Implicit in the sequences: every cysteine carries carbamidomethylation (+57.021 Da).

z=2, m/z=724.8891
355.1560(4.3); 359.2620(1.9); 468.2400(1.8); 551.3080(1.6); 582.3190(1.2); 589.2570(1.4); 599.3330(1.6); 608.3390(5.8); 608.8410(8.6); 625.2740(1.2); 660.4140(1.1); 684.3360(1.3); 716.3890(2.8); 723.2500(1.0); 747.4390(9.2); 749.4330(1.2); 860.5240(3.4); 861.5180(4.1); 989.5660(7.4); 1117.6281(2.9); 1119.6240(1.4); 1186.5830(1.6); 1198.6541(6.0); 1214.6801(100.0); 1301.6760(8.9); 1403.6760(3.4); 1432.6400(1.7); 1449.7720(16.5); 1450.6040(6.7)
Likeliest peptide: FSPQEISAMVLVK (0.99)
Modified residues: none; Chemical formula: C66H109N15O19S; Error: -7.5 ppm; Intensity explained: 65%; Cleavages seen: 7 of 12; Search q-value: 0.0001; Species: Periconia digitata; Cleavage: one end was not made by the enzyme; Residues the ladder does not order: F1-S2, A8-V10, L11-K13
Fragment matches: 359.2620 is y3 +LVK | 660.4140 is y6 +AMV | 747.4390 is y7 +S | 860.5240 is y8 +I | 989.5660 is y9 +E | 1117.6281 is y10 +Q | 1214.6801 is y11 +P | 589.2570 is b5 | 599.3330 is y11-NH3++ | 684.3360 is b6-H2O | 1186.5830 is b11-NH3 | 716.3890 is precursor-NH3++ | 468.2400 is PQEI internal

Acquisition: Source species: Periconia digitata. Proteomic data were generated to support genome annotation of the fungus Periconia digitata, grown in several liquid media. Mycelium proteins were extracted sequentially with different buffers and analysed by LC-MS/MS. Experimental condition: strain: Y3 (CNCM I-4278); material: mycelium. The digest was prepared with trypsin. Tandem mass spectra were obtained on timsTOF Pro.